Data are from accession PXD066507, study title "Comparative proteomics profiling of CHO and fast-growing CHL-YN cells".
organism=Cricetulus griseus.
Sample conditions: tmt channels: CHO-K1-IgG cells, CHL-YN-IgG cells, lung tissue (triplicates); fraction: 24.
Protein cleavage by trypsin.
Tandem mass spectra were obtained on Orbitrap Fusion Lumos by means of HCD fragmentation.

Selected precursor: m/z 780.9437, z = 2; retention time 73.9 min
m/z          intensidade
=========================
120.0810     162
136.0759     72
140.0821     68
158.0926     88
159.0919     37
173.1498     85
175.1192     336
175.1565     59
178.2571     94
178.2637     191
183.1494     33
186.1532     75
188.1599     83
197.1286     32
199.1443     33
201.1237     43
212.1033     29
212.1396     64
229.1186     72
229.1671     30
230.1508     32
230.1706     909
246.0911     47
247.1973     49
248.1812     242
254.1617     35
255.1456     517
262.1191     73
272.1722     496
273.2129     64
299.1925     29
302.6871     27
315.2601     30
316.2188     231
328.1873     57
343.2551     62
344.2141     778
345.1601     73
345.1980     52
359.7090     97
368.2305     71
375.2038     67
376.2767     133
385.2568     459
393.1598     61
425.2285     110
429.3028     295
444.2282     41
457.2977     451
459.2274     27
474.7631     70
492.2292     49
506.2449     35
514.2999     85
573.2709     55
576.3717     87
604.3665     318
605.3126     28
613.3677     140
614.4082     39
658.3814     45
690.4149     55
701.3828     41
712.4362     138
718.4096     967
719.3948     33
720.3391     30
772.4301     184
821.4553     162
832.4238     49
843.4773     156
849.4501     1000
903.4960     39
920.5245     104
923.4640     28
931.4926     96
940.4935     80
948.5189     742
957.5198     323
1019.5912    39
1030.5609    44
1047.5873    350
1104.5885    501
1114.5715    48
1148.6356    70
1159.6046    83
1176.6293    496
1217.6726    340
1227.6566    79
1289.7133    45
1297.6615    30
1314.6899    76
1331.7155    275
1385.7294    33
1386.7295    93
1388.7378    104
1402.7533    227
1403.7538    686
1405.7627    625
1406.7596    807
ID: [TMT6plex]-NLFNMVVEIPR
Probability: 99%
Mods: a TMT 6/10/11-plex tag on the N-terminus | Mass error: +2.0 ppm | Protein: inorganic diphosphatase (LOC100756805, A0A8C2M1F1) | Order not shown by the fragments: none
Peak identities: b5 849.4501 | b4 718.4096 | tag ion 230.1706 | b1 344.2141 | b6 948.5189 | y2-NH3 255.1456 | y9 1104.5885 | b8 1176.6293 | y2 272.1722 | y3 385.2568 | b2 457.2977 | b7 1047.5873 | y10 1217.6726 | y1 175.1192 | y8 957.5198 | b3 604.3665 | a2 429.3028 | a1 316.2188 | p-NH3++ 772.4301 | F immonium 120.0810 | a5 821.4553 | y7 843.4773 | y5 613.3677 | y6 712.4362 | a6 920.5245 | b6-NH3 931.4926 | y1-NH3 158.0926 | a3 576.3717 | y4 514.2999 | b8-NH3 1159.6046 | y8-NH3 940.4935 | int(FN) 262.1191 | int(NMV) 345.1601 | int(VE) 229.1186 | y3-NH3 368.2305 | a8 1148.6356 | int(LFN) 375.2038 | int(FNM) 393.1598 | int(VVE) 328.1873 | a4 690.4149 | b5-NH3 832.4238 | int(FNMV) 492.2292 | int(NM) 246.0911 | b9 1289.7133 | b7-NH3 1030.5609 | int(VE-CO) 201.1237 | int(NMVV) 444.2282 | b4-NH3 701.3828 | a7 1019.5912 | int(LFNM) 506.2449 | y2-H2O 254.1617 | int(VV) 199.1443 | int(MVVE) 459.2274